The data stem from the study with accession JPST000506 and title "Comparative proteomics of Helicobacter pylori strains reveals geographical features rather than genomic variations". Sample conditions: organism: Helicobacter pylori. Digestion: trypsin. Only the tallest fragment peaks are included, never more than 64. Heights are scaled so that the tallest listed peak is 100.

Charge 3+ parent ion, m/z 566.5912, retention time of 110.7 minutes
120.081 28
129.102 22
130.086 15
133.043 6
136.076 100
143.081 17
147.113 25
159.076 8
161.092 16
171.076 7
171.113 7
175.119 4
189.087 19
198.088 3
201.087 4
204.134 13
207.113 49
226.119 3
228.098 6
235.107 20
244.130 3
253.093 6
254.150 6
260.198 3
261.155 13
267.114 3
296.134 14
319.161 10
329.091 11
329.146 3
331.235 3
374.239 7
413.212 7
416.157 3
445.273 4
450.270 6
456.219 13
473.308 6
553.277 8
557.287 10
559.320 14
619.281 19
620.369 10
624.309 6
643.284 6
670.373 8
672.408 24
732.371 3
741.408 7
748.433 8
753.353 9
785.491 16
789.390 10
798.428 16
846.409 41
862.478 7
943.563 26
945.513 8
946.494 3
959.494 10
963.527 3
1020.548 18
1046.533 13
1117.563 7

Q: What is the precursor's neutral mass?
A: M = (m/z − 1.00728) × 3 = 1696.752 Da.

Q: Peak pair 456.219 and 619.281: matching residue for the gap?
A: The residue matching the gap of 163.062 is tyrosine (Y), residue mass 163.063.

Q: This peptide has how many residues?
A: A total of 16 residues.

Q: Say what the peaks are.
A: 147.113 y1 | 204.134 y2 | 319.161 y3 | 456.219 y4 | 619.281 y5 | 732.371 y6 | 789.390 y7 | 846.409 y8 | 959.494 y9 | 1046.533 y10 | 1117.563 y11 | 235.107 b2 | 129.102 y1-H2O | 130.086 y1-NH3 | 207.113 a2 | 159.076 int AS | 171.113 int LG | 201.087 int AE | 253.093 int HD | 416.157 int YHD | 133.043 Imm-C(cam) | 136.076 Imm-Y

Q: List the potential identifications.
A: YAEGC[Carbamidomethyl]ASLGGIYHDGK [99%]

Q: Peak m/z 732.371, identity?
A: The identity of the m/z 732.371 peak is y6: the last 6 residues (IYHDGK), charge 1+.

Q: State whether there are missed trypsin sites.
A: Zero missed sites.